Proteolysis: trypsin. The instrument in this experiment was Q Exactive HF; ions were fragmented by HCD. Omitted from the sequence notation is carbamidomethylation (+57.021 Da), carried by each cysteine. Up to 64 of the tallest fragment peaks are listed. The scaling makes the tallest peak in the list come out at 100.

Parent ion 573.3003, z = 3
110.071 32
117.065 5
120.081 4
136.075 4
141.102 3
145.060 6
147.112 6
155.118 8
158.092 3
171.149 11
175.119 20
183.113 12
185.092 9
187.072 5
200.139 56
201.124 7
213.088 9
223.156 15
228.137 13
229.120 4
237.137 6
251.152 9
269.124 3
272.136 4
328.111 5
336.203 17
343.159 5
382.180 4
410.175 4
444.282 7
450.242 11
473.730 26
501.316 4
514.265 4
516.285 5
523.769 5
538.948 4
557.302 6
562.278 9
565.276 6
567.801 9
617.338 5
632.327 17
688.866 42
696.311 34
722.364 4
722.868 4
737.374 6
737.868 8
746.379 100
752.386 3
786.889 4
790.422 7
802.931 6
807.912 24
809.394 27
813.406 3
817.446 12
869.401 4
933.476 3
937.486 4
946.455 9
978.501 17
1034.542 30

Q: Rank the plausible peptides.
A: NLNIERPTYTNLNR
Reliability: 99%

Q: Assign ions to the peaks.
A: {"immonium Y": 136.08, "y1-17": 158.09, "y1": 175.12, "a2": 200.14, "b2": 228.14, "y2-17": 272.14, "y4": 516.29, "y9^2": 567.80, "y5": 617.34, "y10^2": 632.33, "y11^2": 688.87, "y12-17^2": 737.37, "y8": 978.50}

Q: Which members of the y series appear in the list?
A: y1, y4, y5, y8, y9, y10 and y11.

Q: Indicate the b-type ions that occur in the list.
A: b2.